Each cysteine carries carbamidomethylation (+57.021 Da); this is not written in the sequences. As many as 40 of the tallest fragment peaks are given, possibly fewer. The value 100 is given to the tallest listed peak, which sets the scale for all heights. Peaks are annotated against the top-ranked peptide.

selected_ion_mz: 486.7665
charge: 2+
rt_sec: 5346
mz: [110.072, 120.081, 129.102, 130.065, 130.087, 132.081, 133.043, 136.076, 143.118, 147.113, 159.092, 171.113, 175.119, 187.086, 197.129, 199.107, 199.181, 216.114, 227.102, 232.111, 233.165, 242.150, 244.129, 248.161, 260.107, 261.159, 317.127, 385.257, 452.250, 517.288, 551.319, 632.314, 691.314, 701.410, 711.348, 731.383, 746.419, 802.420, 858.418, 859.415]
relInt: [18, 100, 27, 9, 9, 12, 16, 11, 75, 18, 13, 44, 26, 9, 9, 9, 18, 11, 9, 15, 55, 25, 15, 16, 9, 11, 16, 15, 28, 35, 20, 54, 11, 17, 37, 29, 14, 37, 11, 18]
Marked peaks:
175.119: y1
517.288: y4
632.314: y5
731.383: y6
802.420: y7
171.113: b2
242.150: b3
143.118: a2
159.092: immonium W
Likeliest peptide: GLAVDWVGR (0.99)
Modifications: none
Theoretical neutral mass: 971.5189 Da
Share of listed intensity explained: 36%
Bonds covered: 5 of 8
Source protein: Low-density lipoprotein receptor-related protein 2 (Lrp2, A2ARV4)
Location: 4148-4156
Protein's organism: Mus musculus
Measured neutral mass: 971.518 Da
Order not fixed by the main ion series: G1-L2, W6-G8

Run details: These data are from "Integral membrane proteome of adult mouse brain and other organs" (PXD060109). Source organism: Mus musculus. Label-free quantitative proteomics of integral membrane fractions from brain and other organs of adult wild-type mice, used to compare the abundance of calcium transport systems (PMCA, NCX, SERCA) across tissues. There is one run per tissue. Sample details: genotype: wild type; material: kidney; extract: integral membrane fraction (carbonate-extracted); time: adult. Enzyme used for proteolysis: trypsin.